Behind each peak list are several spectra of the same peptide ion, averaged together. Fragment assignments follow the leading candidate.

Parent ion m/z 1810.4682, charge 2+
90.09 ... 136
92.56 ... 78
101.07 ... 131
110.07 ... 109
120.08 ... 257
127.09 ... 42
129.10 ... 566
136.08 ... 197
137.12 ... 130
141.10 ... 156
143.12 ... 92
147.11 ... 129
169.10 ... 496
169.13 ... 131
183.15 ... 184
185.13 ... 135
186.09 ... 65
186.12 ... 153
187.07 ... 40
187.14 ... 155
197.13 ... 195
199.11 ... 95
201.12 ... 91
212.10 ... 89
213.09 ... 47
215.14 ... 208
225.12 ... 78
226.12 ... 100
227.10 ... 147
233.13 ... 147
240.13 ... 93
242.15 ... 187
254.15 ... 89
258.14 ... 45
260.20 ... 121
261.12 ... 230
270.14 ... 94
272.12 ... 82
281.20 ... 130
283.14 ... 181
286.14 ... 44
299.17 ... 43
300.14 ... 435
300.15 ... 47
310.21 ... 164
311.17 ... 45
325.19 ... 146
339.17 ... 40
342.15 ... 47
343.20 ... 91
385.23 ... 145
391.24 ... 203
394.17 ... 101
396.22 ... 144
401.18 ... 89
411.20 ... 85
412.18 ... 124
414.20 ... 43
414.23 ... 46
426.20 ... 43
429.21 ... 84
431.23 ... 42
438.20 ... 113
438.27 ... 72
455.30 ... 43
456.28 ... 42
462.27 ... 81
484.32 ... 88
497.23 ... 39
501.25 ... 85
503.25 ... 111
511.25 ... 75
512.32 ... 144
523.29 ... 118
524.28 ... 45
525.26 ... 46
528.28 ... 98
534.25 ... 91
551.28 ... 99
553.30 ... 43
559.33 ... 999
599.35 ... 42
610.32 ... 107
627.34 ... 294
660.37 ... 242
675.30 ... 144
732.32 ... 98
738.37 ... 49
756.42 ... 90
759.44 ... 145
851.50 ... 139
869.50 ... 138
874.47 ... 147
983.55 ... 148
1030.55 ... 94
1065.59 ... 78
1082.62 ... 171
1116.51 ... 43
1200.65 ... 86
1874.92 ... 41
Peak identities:
  101.07 Imm-Q
  129.10 y1-H2O
  136.08 Imm-Y
  147.11 y1
  187.14 a2
  197.13 b2-H2O
  215.14 b2
  260.20 y2
  270.14 internal TPA
  272.12 internal GVD
  286.14 internal DGI
  300.14 internal PAM
  300.15 internal IEG
  310.21 b3-H2O
  311.17 internal NVP
  325.19 internal NPI
  343.20 internal TLQ
  391.24 y3
  401.18 internal TPAM
  414.20 internal LQN[Deamidated]G
  414.23 internal N[Deamidated]GKL
  429.21 internal QN[Deamidated]GK
  438.20 internal PENP
  438.27 b4-H2O
  455.30 internal KLNV
  456.28 b4
  462.27 y4
  503.25 internal PYIE
  551.28 internal PENPI
  553.30 b5-H2O
  559.33 y5
  610.32 b6-H2O
  660.37 y6
  675.30 internal PYIEGD
  756.42 b7
  759.44 y7
  851.50 b8-H2O
  869.50 b8
  874.47 y8
  983.55 b9
  1030.55 y10
  1065.59 b10-NH3
  1082.62 b10
  1200.65 y12
Candidate peptides:
1) ITLQN[Deamidated]GKLNVPENPIIPYIEGDGIGVDVTPAMLK - 0.98
Molecular formula: C163H267N39O51S; Monoisotopic mass: 3618.9219 Da; Cleavages seen: 16 of 33; Protein match: Isocitrate dehydrogenase [NADP] (icd, P08200); Location: 14-47; Protein's organism: Escherichia coli; Stretches of unproven order: I1-T2, L3-Q4, N5-K7, P11-D22, G23-I24, G25-V26

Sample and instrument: The sample originates from Escherichia coli. Tandem mass spectra were obtained by HCD.